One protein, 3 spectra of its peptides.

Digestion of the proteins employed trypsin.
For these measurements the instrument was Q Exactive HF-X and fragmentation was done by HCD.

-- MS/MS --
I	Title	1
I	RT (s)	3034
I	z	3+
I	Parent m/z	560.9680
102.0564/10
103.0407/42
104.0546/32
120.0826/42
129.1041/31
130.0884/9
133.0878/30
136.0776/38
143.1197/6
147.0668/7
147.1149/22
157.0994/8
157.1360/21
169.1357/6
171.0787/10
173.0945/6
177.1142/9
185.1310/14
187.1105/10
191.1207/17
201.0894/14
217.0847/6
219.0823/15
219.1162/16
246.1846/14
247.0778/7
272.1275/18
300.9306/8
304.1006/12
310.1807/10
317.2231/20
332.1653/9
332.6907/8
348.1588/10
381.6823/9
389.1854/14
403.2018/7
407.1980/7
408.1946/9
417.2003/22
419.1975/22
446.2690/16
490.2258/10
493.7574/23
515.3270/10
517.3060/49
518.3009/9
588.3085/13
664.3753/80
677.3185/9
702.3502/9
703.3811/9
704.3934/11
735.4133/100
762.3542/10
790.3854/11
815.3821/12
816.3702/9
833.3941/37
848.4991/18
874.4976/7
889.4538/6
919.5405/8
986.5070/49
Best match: MNKTASEALAFAEAVK (highly likely, 95%)
Peak labels: y7 (735.4133), y6 (664.3753), y5 (517.3060), F immonium (120.0826), b8 (833.3941), M immonium (104.0546), y1-H2O (129.1041), b8²⁺ (417.2003), int AFAE (419.1975), y1 (147.1149), int AL-CO (157.1360), y3 (317.2231), y8 (848.4991), int AEA (272.1275), int AF-CO (191.1207), y4 (446.2690), int AF (219.1162), y2 (246.1846), int EA (201.0894), int AL (185.1310), b8-H2O (815.3821), E immonium (102.0564), int FAE (348.1588), b7 (762.3542), y1-NH3 (130.0884), b8-H2O²⁺ (408.1946), b8-NH3 (816.3702), b7²⁺ (381.6823), y6²⁺ (332.6907), y9 (919.5405), int SE (217.0847), int TA (173.0945)

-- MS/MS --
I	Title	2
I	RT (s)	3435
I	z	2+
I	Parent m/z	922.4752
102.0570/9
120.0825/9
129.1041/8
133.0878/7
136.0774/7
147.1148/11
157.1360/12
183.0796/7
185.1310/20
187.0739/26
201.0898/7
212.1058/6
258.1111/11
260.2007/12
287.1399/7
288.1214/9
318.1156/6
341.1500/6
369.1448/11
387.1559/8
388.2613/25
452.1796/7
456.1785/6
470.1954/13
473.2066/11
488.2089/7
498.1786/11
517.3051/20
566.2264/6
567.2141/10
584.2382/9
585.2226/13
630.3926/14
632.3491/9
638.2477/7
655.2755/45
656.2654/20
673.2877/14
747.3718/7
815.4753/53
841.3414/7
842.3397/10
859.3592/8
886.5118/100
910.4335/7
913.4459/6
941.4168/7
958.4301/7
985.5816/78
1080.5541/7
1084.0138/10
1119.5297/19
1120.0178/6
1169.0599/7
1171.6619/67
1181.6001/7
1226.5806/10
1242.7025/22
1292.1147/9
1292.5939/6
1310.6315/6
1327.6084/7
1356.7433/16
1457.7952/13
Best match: EAGETNAWVAGQIEGALK (almost certain, 99%)
Peak labels: y9 (886.5118), y10 (985.5816), y11 (1171.6619), y8 (815.4753), b7-H2O (655.2755), int GE (187.0739), y4 (388.2613), y12 (1242.7025), b7-NH3 (656.2654), y5 (517.3051), y13 (1356.7433), y6 (630.3926), b7 (673.2877), y14 (1457.7952), b5-H2O (470.1954), b6-NH3 (585.2226), y2 (260.2007), y1 (147.1148), b4-H2O (369.1448), b3 (258.1111), b8-NH3 (842.3397), a1 (102.0570), int GET (288.1214), b6-H2O (584.2382), y1-H2O (129.1041), b4 (387.1559), b2-H2O (183.0796), b5 (488.2089), int TNA (287.1399), b9-NH3 (941.4168), b2 (201.0898)
Probably mixed in: IAMDVASSEFYDKETGLYDLASEGR (3+), giving b2 (185.1310), y6 (632.3491), y7 (747.3718), y8 (910.4335), y10 (1080.5541), y11 (1181.6001), y12 (1310.6315)

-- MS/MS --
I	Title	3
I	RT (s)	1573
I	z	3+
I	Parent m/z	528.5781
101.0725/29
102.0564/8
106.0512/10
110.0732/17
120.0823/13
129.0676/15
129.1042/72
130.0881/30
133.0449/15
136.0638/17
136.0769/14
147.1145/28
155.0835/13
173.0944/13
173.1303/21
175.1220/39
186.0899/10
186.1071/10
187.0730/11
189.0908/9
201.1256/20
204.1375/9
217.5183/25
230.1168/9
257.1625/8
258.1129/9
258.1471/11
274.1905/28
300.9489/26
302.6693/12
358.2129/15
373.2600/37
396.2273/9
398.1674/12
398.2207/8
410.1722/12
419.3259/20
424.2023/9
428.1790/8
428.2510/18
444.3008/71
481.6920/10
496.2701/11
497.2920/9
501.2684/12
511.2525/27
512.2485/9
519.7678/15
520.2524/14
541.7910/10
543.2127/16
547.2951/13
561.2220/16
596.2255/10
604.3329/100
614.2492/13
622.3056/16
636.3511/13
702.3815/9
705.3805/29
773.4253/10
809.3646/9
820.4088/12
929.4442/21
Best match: SSTSTDANDTC(+57.02)AVVR (almost certain, 99%)
Peak labels: y5 (604.3329), y4 (444.3008), y1 (175.1220), y3 (373.2600), y6 (705.3805), y2 (274.1905), b6-H2O (561.2220), C(cam) immonium (133.0449), y5²⁺ (302.6693), y7 (820.4088), b3-H2O (258.1129), y2-NH3 (257.1625)

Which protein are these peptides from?
Triosephosphate isomerase (tpiA, A0A2R7ZY68, Carnobacterium divergens).

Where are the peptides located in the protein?
MNKTASEALAFAEAVK (12-27), EAGETNAWVAGQIEGALK (135-152), SSTSTDANDTCAVVR (177-191).

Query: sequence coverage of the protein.
In residues: 49 of 251, or 20%.